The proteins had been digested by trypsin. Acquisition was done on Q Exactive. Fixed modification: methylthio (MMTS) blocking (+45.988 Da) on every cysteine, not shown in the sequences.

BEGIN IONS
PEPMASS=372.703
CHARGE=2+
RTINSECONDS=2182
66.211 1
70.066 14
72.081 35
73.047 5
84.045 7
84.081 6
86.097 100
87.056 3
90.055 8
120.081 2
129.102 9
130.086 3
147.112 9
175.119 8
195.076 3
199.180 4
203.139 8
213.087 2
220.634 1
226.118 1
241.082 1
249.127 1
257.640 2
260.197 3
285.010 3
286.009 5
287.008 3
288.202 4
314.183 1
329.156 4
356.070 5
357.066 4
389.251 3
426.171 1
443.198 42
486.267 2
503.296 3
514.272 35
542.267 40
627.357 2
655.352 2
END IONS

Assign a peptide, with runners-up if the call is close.
RGDNVLA (0.95)

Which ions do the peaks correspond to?
y1+ 90.055; y2+ 203.139; b3+ 329.156; b4+ 443.198; b5+ 542.267; b6+ 655.352; b4-NH3+ 426.171; a5+ 514.272; a6+ 627.357; imm(V) 72.081; imm(L/I) 86.097; imm(N) 87.056